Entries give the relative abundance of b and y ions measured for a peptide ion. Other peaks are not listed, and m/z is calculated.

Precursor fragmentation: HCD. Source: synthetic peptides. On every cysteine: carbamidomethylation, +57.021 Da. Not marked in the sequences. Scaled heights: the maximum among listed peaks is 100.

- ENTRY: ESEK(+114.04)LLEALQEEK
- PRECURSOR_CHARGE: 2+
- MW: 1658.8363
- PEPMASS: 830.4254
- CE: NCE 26
#m/z,相対強度,帰属
1513.74,7.0,b12
1384.70,6.0,b11
1314.73,10.0,y10
1255.65,10.0,b10
1127.59,20.0,b9
1072.59,83.0,y9
1014.51,14.0,b8
959.50,100.0,y8
943.47,18.0,b7
846.42,88.0,y7
814.43,24.0,b6
765.90,14.0,y12++
722.39,22.0,y11++
717.38,63.0,y6
701.35,27.0,b5
657.87,26.0,y10++
646.34,29.0,y5
588.26,16.0,b4
533.26,35.0,y4
405.20,23.0,y3
346.12,3.0,b3
276.16,17.0,y2
147.11,11.0,y1

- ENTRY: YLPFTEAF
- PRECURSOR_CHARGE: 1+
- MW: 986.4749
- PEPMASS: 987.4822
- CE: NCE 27
#m/z,相対強度,帰属
824.42,3.0,y7
822.40,9.0,b7
751.37,8.0,b6
711.33,100.0,y6
521.28,4.0,b4
467.21,9.0,y4
374.21,5.0,b3
277.15,8.0,b2
237.12,7.0,y2
166.09,4.0,y1

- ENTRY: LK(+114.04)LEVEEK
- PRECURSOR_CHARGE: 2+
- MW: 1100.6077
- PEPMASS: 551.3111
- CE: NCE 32
#m/z,相対強度,帰属
988.53,21.0,y7
826.47,6.0,b6
746.39,100.0,y6
697.42,5.0,b5
633.31,21.0,y5
598.36,4.0,b4
504.27,17.0,y4
494.77,15.0,y7++
469.31,6.0,b3
405.20,11.0,y3
356.23,13.0,b2
276.16,20.0,y2
147.11,16.0,y1

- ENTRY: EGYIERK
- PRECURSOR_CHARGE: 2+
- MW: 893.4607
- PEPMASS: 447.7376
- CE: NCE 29
#m/z,相対強度,帰属
765.43,19.0,y6
748.36,15.0,b6
708.40,31.0,y5
545.34,83.0,y4
432.26,100.0,y3
383.22,35.0,y6++
354.71,32.0,y5++
350.13,11.0,b3
303.21,42.0,y2
273.17,16.0,y4++
187.07,16.0,b2
147.11,44.0,y1

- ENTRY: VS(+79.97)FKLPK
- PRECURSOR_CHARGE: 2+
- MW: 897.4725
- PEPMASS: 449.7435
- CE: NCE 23
#m/z,相対強度,帰属
799.41,17.0,y6
655.32,10.0,b5
632.41,58.0,y5
485.34,22.0,y4
400.21,50.0,y6++
357.25,52.0,y3
316.71,11.0,y5++
267.07,28.0,b2
244.17,100.0,y2
147.11,25.0,y1

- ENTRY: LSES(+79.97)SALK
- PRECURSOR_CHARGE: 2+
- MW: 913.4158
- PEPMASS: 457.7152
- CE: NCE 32
#m/z,相対強度,帰属
801.34,100.0,y7
585.26,16.0,y5
418.27,38.0,y4
401.17,5.0,y7++
331.23,16.0,y3
260.20,41.0,y2
201.12,48.0,b2
147.11,85.0,y1

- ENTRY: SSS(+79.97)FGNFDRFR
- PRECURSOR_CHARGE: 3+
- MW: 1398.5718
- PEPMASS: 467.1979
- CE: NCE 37
#m/z,相対強度,帰属
529.76,34.0,y8++
478.29,8.0,y3
456.23,100.0,y7++
427.72,11.0,y6++
370.70,8.0,y5++
322.19,11.0,y2
297.16,3.0,y4++
239.65,45.0,y3++
175.12,25.0,y1
175.07,9.0,b2

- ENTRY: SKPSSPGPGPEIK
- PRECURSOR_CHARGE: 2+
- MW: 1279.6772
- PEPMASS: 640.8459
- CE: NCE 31
#m/z,相対強度,帰属
1134.58,3.0,b12
1065.56,100.0,y11
1021.49,11.0,b11
968.50,20.0,y10
881.47,20.0,y9
794.44,64.0,y8
697.39,8.0,y7
640.37,33.0,y6
597.33,7.0,y12++
543.31,2.0,y5
533.28,86.0,y11++
487.25,2.0,b5
486.29,3.0,y4
441.24,7.0,y9++
400.22,3.0,b4
397.72,7.0,y8++
320.69,3.0,y6++
313.19,2.0,b3
260.20,14.0,y2
216.13,34.0,b2
147.11,12.0,y1

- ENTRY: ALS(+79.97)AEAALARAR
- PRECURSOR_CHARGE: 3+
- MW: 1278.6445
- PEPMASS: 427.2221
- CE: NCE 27
#m/z,相対強度,帰属
586.38,3.0,y5
548.27,82.0,y10++
473.29,4.0,y4
464.77,100.0,y9++
429.25,88.0,y8++
364.73,64.0,y7++
352.13,5.0,b3
329.21,12.0,y6++
293.69,3.0,y5++
246.16,2.0,y2
237.15,3.0,y4++
185.13,38.0,b2
175.12,9.0,y1

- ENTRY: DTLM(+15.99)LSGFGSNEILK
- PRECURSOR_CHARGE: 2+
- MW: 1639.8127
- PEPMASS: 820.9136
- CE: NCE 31
#m/z,相対強度,帰属
1311.66,12.0,y12
1164.63,54.0,y11
1051.54,100.0,y10
964.51,62.0,y9
907.49,18.0,y8
881.41,1.0,b8
760.42,40.0,y7
734.34,1.0,b7
703.40,9.0,y6
677.32,5.0,b6
656.33,3.0,y12++
616.37,6.0,y5
590.29,8.0,b5
502.32,6.0,y4
477.20,54.0,b4
373.28,11.0,y3
330.17,44.0,b3
260.20,19.0,y2
217.08,14.0,b2
147.11,14.0,y1